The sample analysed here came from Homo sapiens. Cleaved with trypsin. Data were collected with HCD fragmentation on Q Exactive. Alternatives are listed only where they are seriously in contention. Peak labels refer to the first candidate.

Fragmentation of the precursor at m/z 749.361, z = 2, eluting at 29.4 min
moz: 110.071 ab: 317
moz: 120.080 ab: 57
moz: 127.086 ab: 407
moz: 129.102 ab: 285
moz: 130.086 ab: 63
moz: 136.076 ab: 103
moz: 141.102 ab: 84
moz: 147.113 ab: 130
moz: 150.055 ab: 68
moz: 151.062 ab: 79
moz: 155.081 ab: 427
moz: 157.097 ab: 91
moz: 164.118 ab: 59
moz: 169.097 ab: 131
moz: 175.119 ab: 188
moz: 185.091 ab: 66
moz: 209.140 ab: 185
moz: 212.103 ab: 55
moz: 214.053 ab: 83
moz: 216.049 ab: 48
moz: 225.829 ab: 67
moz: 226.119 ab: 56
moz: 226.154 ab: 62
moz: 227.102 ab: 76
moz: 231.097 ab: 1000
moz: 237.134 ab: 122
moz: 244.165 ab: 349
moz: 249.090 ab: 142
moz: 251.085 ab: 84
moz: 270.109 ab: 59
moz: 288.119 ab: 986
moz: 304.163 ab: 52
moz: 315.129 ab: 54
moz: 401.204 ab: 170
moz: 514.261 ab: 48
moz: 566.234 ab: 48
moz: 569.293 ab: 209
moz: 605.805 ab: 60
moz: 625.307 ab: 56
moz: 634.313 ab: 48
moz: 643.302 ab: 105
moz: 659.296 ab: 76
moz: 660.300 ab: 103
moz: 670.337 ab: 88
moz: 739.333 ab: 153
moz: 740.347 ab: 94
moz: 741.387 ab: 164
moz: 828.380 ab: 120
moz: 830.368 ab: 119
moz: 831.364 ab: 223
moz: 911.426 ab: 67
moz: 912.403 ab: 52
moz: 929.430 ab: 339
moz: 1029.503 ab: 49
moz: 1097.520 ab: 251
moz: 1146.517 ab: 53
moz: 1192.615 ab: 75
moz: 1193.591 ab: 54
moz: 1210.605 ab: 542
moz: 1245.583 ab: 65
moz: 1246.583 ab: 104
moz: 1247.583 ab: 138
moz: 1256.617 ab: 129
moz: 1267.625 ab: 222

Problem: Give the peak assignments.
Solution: 231.097 [y2 +PD], 288.119 [y3 +G], 401.204 [y4 +I], 569.293 [y6 +PA], 670.337 [y7 +T], 514.261 [b5], 643.302 [b6 +E], 828.380 [b8 +GQ], 929.430 [b9 +T], 1097.520 [b11 +PA], 1210.605 [b12 +I], 605.805 [b12++], 1267.625 [b13 +G], 634.313 [b13++], 270.109 [y3-H2O], 911.426 [b9-H2O], 912.403 [b9-NH3], 625.307 [b13-H2O++], 127.086 [internal GP-CO], 141.102 [internal PA-CO], 155.081 [internal GP], 169.097 [internal PA], 315.129 [internal AEN]

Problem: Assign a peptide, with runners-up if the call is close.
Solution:
* KAENAEGQTPAIGPD, 99%

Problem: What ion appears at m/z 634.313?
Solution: The peak at m/z 634.313 comes from b13++, that is, the first 13 residues (KAENAEGQTPAIG), charge 2+.

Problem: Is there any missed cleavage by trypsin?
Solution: 1 (after K1).